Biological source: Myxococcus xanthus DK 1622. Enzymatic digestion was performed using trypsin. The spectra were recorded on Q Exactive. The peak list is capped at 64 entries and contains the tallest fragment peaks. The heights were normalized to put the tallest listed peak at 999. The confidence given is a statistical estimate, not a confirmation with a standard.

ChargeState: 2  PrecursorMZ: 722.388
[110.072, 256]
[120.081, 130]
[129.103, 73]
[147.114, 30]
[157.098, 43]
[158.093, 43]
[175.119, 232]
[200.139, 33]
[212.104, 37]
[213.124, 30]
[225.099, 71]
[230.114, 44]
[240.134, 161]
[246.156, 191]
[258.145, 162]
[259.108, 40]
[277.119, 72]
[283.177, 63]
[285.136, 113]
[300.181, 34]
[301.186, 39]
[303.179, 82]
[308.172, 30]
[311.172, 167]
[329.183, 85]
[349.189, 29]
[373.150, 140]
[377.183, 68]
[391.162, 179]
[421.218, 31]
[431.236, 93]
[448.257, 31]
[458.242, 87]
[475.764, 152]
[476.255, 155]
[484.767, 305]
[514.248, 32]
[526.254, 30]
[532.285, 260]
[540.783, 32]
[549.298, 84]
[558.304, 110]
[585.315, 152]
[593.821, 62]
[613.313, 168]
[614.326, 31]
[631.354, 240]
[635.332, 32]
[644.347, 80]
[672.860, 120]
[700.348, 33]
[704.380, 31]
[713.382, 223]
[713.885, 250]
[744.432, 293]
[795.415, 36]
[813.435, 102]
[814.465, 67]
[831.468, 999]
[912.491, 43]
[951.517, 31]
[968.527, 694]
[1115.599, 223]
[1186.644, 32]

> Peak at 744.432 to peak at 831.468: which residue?
That is a gap of 87.036, so it matches serine (S) (residue mass 87.032).

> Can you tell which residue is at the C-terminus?
Arginine [R].

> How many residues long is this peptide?
Number of residues: 13.

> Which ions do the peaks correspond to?
y1 +R at 175.12; y2 +Q at 303.18; y3 +Q at 431.24; y4 +T at 532.29; y5 +V at 631.35; y6 +L at 744.43; y7 +S at 831.47; y8 +H at 968.53; y8++ at 484.77; y9 +F at 1115.60; y9++ at 558.30; y10 +A at 1186.64; y10++ at 593.82; y11++ +T at 644.35; y12++ +G at 672.86; b2 +VG at 157.10; b3 +T at 258.15; b4 +A at 329.18; b5 +F at 476.26; b6 +H at 613.31; b7 +S at 700.35; b8 +L at 813.44; b9 +V at 912.49; b12++ +TQQ at 635.33; y1-NH3 at 158.09; y5-NH3 at 614.33; y8-NH3 at 951.52; y8-H2O++ at 475.76; y9-H2O++ at 549.30; y10-NH3++ at 585.32; b3-H2O at 240.13; b4-H2O at 311.17; b5-H2O at 458.24; b8-H2O at 795.42; a2 at 129.10; a4 at 301.19; a5 at 448.26; parent-H2O++ at 713.38; parent-NH3++ at 713.89; int(TQ-H2O) at 212.10; int(HS) at 225.10; int(TQ) at 230.11; int(FH) at 285.14; int(GTAF) at 377.18; Imm-H at 110.07; Imm-F at 120.08

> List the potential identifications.
VGTAFHSLVTQQR [0.99]

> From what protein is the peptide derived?
Patatin-like phospholipase family protein (MXAN_3780, Q1D5W1), residues 673 to 685.

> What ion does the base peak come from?
What appears at m/z 831.468 is y7, namely the last 7 residues (SLVTQQR), charge 1+.

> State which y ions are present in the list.
y1, y2, y3, y4, y5, y6, y7, y8, y9, y10, y11 and y12.

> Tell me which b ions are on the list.
b2, b3, b4, b5, b6, b7, b8, b9 and b12.